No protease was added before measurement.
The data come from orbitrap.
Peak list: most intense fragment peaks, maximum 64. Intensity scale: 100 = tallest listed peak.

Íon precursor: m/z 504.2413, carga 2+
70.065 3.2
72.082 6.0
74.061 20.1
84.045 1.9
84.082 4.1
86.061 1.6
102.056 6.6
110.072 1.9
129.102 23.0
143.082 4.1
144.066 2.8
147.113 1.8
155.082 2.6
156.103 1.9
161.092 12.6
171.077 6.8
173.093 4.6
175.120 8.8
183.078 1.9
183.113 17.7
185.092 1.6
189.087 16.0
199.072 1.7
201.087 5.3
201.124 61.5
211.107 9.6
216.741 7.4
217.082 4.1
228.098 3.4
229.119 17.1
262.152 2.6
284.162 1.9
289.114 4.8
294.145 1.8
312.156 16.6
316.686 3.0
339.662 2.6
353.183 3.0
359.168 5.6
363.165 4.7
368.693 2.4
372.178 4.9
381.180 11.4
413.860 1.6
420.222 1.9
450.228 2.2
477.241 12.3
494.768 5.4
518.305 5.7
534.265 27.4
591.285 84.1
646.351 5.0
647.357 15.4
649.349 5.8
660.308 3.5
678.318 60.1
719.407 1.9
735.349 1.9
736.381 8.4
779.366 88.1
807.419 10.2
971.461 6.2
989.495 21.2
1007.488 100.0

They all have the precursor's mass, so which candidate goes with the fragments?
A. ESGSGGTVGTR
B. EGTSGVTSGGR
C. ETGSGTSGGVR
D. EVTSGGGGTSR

D, EVTSGGGGTSR.

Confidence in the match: secure
Fragment annotation: Imm-V 72.082; Imm-T 74.061; Imm-E-H2O 84.045; a1 102.056; internal-TS-CO 161.092; internal-TS-H2O 171.077; y1 175.120; internal-TS 189.087; a2 201.124; b2-H2O 211.107; b2 229.119; y2 262.152; b3-H2O 312.156; y8++ 339.662; y9-H2O++ 381.180; y4 420.222; y5 477.241; y6 534.265; y7 591.285; y8-H2O 660.308; y8 678.318; y9 779.366
Another precursor seems to contribute: EAASMSQKR (2+), giving b2 201.087; y4 518.305; y5 649.349; y6 736.381; y7 807.419